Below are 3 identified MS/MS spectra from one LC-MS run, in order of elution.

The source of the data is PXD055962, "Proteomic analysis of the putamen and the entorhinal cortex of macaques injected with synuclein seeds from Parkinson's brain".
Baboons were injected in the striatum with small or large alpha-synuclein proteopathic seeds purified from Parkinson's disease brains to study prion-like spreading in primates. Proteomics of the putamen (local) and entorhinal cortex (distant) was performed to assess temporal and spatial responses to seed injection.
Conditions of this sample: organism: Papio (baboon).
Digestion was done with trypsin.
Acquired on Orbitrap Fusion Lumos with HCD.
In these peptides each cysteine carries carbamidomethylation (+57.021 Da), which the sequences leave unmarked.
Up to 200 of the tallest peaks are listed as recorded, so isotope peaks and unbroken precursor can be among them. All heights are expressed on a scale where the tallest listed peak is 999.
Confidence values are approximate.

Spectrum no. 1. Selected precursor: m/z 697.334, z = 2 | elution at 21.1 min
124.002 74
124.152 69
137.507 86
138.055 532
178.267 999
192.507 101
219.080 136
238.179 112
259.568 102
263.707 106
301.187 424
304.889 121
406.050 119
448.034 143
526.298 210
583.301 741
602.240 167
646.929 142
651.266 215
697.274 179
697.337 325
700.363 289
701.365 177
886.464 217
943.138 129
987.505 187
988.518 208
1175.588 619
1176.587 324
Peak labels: 219.080 -> b2 | 301.187 -> y3 | 526.298 -> y5 | 697.337 -> parent++ | 700.363 -> y7 | 701.365 -> y7 isotope | 886.464 -> y9 | 987.505 -> y10 | 1175.588 -> y12 | 1176.587 -> y12 isotope
Candidate sequences:
1. AM[+15.9949]STTSVSSPQPGK: 90%

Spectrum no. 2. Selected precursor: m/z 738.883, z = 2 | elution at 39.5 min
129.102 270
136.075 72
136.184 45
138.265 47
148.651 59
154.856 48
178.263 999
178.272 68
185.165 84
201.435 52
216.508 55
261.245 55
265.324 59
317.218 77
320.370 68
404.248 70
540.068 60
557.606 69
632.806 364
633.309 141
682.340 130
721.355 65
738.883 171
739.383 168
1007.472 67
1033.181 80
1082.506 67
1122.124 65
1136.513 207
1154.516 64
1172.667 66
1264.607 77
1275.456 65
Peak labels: 129.102 -> y1-H2O | 185.165 -> a2 | 317.218 -> y3 | 404.248 -> y4 | 632.806 -> y11++ | 633.309 -> y11++ isotope | 682.340 -> y12++ | 738.883 -> parent++ | 739.383 -> parent++ isotope | 1007.472 -> y9 | 1136.513 -> y10 | 1264.607 -> y11
Candidate sequences:
1. LVKEEDEVMSLGK: 99%

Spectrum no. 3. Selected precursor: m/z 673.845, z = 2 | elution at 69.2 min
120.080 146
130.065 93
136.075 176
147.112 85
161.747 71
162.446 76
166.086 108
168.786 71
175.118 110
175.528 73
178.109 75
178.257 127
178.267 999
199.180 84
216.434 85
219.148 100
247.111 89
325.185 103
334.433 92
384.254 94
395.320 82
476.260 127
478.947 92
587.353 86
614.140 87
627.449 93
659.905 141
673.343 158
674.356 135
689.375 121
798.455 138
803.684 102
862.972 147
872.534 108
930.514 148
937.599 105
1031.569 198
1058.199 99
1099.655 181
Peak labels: 120.080 -> imm. F | 175.118 -> y1 | 476.260 -> y4 | 689.375 -> y6 | 930.514 -> y8 | 1031.569 -> y9
Candidate sequences:
1. EWTLQVNPFGR: 99%